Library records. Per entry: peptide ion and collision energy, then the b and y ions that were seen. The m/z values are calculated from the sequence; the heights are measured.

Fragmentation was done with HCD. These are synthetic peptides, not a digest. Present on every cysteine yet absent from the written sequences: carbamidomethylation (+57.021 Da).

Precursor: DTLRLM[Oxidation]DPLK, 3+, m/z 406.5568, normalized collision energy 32
* 147.113	65 y1
* 179.128	2 y3 2+
* 217.082	15 b2
* 236.642	1 y4 2+
* 260.197	21 y2
* 357.250	100 y3
* 373.697	2 b6 2+
* 431.210	5 b7 2+
* 444.752	11 y7 2+
* 472.277	6 y4
* 486.267	7 b4
* 501.294	28 y8 2+
* 551.818	5 y9 2+
* 599.351	3 b5
* 619.312	3 y5
* 732.396	3 y6
* 746.387	8 b6
* 861.413	2 b7

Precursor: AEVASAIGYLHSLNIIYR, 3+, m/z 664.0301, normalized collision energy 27
* 175.119	7 y1
* 201.087	86 b2
* 300.155	45 b3
* 371.193	8 b4
* 646.362	16 y10 2+
* 674.872	47 y11 2+
* 731.414	43 y12 2+
* 766.933	40 y13 2+
* 810.449	90 y14 2+
* 845.967	100 y15 2+
* 895.502	87 y16 2+
* 1015.568	23 y8

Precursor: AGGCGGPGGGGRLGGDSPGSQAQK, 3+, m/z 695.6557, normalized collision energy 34
* 129.066	9 b2
* 147.113	8 y1
* 186.087	7 b3
* 275.171	11 y2
* 346.118	8 b4
* 346.208	10 y3
* 358.190	5 y7 2+
* 403.139	5 b5
* 460.161	8 b6
* 561.299	4 y5
* 618.321	4 y6
* 707.855	13 y15 2+
* 715.373	16 y7
* 736.366	18 y16 2+
* 764.877	32 y17 2+
* 802.405	18 y8
* 813.403	100 y18 2+
* 841.914	48 y19 2+
* 870.425	90 y20 2+
* 950.440	8 y21 2+
* 978.951	9 y22 2+
* 1007.461	7 y23 2+
* 1031.475	6 y11

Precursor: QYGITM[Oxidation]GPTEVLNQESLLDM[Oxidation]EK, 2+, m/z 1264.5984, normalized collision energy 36
* 147.113	12 y1
* 292.129	63 b2
* 349.151	100 b3
* 423.191	67 y3
* 462.235	8 b4
* 538.218	65 y4
* 651.302	50 y5
* 668.327	13 y11 2+
* 764.386	15 y6
* 851.418	56 y7
* 980.461	14 y8
* 1108.519	10 y9
* 1222.562	36 y10
* 1335.646	33 y11

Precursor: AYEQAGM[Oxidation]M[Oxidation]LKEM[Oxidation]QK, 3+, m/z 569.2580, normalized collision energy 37
* 147.113	41 y1
* 235.108	100 b2
* 275.171	16 y2
* 364.150	7 b3
* 422.207	30 y3
* 470.236	18 y7 2+
* 492.209	4 b4
* 551.249	51 y4
* 572.264	68 y9 2+
* 607.783	56 y10 2+
* 679.344	41 y5
* 736.333	7 y12 2+
* 792.428	30 y6
* 939.464	8 y7
* 1214.558	5 y10

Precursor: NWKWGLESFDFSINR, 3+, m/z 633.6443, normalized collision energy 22
* 175.119	5 y1
* 289.162	12 y2
* 301.130	21 b2
* 318.677	12 y5 2+
* 376.190	5 y6 2+
* 393.208	1 b6 2+
* 402.246	21 y3
* 429.224	5 b3
* 449.725	16 y7 2+
* 457.730	14 b7 2+
* 489.278	66 y4
* 493.241	14 y8 2+
* 501.246	16 b8 2+
* 557.762	7 y9 2+
* 574.780	4 b9 2+
* 614.304	10 y10 2+
* 615.304	9 b4
* 632.293	32 b10 2+
* 636.346	75 y5
* 672.325	4 b5
* 705.828	5 b11 2+
* 735.854	13 y12 2+
* 749.344	4 b12 2+
* 751.373	100 y6
* 785.409	12 b6
* 799.902	37 y13 2+
* 892.941	6 y14 2+
* 898.442	32 y7
* 914.452	16 b7
* 985.474	26 y8
* 1001.484	17 b8
* 1114.516	4 y9
* 1148.552	2 b9
* 1263.579	7 b10

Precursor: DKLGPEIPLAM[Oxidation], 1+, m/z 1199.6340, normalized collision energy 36
* 166.053	6 y1
* 237.090	27 y2
* 244.129	10 b2
* 350.174	5 y3
* 357.213	15 b3
* 414.235	12 b4
* 447.227	100 y4
* 511.287	3 b5
* 560.311	11 y5
* 640.330	38 b6
* 753.414	97 b7
* 786.407	5 y7
* 843.428	4 y8
* 850.467	7 b8
* 963.551	9 b9
* 1034.588	12 b10
* 1084.607	2 y10